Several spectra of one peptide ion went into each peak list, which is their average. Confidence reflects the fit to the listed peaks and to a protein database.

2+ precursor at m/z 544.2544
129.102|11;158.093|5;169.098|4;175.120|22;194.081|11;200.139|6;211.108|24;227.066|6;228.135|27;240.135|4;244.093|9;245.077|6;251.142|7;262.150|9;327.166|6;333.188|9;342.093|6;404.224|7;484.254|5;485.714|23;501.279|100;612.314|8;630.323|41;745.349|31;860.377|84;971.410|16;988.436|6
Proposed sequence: VQDDEPAASR, probability 0.99
Modified residues: none
Matched intensity: 94%
Cleavages seen: 9 of 9
Annotated peaks:
- 175.120: y1+
- 262.150: y2+
- 333.188: y3+
- 404.224: y4+
- 501.279: y5+
- 251.142: y5++
- 630.323: y6+
- 745.349: y7+
- 860.377: y8+
- 988.436: y9+
- 228.135: b2+
- 158.093: y1-NH3+
- 484.254: y5-NH3+
- 612.314: y6-H2O+
- 971.410: y9-NH3+
- 485.714: y9-H2O++
- 211.108: b2-NH3+
- 200.139: a2+
- 169.098: PA internal
- 227.066: DE-H2O internal
- 240.135: PAA internal
- 244.093: QD internal
- 245.077: DE internal
- 327.166: PAAS internal

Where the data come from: This one is from Escherichia coli. The method of fragmentation was HCD.